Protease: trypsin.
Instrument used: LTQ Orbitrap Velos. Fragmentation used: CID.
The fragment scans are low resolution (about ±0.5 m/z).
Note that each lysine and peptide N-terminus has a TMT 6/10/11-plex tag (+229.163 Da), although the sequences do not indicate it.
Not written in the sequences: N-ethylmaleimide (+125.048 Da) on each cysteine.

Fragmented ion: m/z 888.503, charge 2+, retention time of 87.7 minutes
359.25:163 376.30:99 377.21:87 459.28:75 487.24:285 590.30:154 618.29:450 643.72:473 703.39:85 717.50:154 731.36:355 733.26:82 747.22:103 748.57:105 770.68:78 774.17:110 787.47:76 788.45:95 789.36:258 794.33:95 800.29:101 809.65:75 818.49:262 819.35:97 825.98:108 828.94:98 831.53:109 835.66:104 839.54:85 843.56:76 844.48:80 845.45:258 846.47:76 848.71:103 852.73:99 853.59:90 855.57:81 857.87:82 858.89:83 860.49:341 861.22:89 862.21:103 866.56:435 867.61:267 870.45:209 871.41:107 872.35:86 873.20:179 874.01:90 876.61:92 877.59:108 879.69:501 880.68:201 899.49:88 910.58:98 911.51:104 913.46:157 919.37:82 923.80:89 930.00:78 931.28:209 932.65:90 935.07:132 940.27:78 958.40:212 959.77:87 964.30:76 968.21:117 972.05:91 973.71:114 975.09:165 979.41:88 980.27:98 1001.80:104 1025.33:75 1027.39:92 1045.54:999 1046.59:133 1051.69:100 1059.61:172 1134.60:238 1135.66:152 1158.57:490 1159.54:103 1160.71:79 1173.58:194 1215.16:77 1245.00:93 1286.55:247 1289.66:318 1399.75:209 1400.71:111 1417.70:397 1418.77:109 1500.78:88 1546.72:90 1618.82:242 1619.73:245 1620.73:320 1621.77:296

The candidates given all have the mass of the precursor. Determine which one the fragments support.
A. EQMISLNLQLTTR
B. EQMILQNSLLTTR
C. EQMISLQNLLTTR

Answer C: EQMISLQNLLTTR.

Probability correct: 0.99
Annotated peaks:
y9: 1045.54
precursor-H2O²⁺: 879.69
y10: 1158.57
b3: 618.29
y12: 1417.70
b4: 731.36
y11: 1289.66
b2: 487.24
b5: 818.49
y7: 845.45
b9: 1286.55
y8: 958.40
b10: 1399.75
b8: 1173.58
b7: 1059.61
b1 or y6²⁺: 359.25
b6-H2O: 913.46
a3: 590.30
y6: 717.50
y9 M+1: 1046.59
y12 M+1: 1418.77
y10 M+1: 1159.54
b5-H2O: 800.29
b5 M+1: 819.35
b11: 1500.78
a4: 703.39
y7 M+1: 846.47
a2: 459.28